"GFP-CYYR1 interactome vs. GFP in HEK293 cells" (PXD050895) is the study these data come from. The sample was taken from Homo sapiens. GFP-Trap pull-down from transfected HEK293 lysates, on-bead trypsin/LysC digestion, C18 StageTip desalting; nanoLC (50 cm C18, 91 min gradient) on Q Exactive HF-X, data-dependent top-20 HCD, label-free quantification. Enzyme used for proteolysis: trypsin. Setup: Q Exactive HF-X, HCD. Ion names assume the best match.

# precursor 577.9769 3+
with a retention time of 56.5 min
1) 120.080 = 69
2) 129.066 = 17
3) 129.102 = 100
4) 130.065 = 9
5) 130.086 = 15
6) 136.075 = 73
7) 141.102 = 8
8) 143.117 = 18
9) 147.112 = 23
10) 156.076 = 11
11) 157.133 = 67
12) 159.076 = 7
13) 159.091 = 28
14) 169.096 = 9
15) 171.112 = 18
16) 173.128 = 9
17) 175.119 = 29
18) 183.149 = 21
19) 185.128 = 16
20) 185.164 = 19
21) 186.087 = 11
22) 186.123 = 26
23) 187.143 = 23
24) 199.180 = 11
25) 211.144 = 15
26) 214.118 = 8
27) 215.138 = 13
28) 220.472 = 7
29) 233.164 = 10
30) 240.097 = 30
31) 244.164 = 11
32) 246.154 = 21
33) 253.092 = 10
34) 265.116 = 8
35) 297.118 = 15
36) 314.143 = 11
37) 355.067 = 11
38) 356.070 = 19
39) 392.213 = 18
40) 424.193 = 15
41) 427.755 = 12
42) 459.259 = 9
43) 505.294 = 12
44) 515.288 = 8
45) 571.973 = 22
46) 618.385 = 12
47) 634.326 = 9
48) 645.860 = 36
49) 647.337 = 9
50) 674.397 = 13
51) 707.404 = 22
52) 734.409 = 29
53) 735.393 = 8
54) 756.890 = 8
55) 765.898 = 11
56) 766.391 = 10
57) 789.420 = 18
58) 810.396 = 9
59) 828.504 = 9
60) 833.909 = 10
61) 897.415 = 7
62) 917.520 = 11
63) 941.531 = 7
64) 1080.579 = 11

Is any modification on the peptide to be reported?
None to report.

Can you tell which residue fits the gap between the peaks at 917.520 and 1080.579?
The gap comes to 163.059. The residue that fits is tyrosine (Y), residue mass 163.063.

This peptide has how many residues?
Its length is 14 residues.

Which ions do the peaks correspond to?
136.08 → imm. Y
159.09 → imm. W
175.12 → y1
240.10 → b2-NH3
297.12 → b3-NH3
314.14 → b3
424.19 → b4-H2O
459.26 → y7^2+
571.97 → precursor-H2O^3+
634.33 → b6-H2O
645.86 → y10^2+
674.40 → y5
789.42 → y6
917.52 → y7
1080.58 → y8

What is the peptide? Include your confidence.
1) QQGQPLYKDSWLLR, probability 99%

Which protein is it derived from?
Actin-related protein 8 (ACTR8, Q9H981), residues 81 to 94.

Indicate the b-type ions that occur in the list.
b3.

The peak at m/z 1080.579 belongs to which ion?
That's y8 at m/z 1080.579, in other words the last 8 residues (YKDSWLLR), charge 1+.